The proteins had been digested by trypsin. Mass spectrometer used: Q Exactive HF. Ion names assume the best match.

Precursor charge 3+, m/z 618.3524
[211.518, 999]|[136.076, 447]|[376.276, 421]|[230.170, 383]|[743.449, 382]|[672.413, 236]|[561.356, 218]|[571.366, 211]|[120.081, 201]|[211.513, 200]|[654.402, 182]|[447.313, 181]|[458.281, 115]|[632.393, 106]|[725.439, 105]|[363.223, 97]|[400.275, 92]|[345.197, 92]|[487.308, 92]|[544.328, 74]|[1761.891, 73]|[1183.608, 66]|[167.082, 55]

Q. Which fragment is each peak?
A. {"376.276": "y(1)", "447.313": "y(2)", "561.356": "y(3)", "632.393": "y(4)", "345.197": "b(1)", "458.281": "b(2)", "571.366": "b(3)", "672.413": "b(4)", "743.449": "b(5)", "544.328": "y(3)-NH3", "654.402": "b(4)-H2O", "725.439": "b(5)-H2O", "136.076": "Y immonium", "230.170": "tag ion"}

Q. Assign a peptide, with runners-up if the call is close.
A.
#1 [TMT6plex]-DLLTAVESYANAK[TMT6plex] - confident, 99%

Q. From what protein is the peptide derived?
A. Kynurenine 3-monooxygenase (Kmo, Q91WN4), residues 117 to 129.

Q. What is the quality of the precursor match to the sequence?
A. The calculated m/z comes out at 618.3522, for an error of +0.3 ppm.